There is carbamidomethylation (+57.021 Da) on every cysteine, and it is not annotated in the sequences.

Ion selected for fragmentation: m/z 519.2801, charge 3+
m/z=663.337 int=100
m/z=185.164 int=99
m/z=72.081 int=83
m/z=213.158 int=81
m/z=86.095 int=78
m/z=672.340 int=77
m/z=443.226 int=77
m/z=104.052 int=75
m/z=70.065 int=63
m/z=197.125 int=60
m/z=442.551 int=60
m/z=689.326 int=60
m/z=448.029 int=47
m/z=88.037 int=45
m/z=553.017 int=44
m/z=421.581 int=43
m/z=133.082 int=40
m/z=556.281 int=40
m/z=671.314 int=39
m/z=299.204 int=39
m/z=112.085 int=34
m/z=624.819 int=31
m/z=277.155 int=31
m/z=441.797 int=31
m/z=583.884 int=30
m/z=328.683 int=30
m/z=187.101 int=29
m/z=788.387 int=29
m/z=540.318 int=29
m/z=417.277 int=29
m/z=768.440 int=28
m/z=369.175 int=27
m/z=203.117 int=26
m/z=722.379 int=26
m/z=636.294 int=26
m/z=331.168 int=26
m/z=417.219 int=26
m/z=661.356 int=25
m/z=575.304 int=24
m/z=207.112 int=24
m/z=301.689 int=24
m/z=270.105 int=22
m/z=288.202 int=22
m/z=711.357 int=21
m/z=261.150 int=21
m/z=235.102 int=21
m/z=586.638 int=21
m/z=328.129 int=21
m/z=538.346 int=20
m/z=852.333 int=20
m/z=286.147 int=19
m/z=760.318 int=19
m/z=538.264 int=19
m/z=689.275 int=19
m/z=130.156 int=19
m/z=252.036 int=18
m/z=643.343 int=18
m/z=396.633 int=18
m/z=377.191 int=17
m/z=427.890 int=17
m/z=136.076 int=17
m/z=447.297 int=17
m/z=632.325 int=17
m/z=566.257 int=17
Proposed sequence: VLPVMLDVGTNNQR
Confidence: 90%
Calculated monoisotopic mass: 1554.8188 Da; Matched intensity: 40%; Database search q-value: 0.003; Measured neutral mass: 1554.818 Da
Labelled peaks: immonium P 70.065, immonium V 72.081, immonium L/I 86.095, immonium M 104.052, immonium R-NH3 112.085, a2 185.164, b2 213.158, y2-NH3 286.147, y3 417.219, b5 540.318, y12-H2O^2 663.337, y6-H2O 671.314, y12^2 672.340, y6 689.326, b7 768.440, y7 788.387

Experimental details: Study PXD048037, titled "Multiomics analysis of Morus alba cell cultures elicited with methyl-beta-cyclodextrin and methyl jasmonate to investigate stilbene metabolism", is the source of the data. Species of origin: Morus alba. Experimental condition: material: suspension culture cells; extract: total protein, phenol extraction, tryptic digest; time: 24 h. Digestion protease: trypsin. Peptides were fragmented with CID and the spectra were recorded on 6550 iFunnel Q-TOF LC/MS.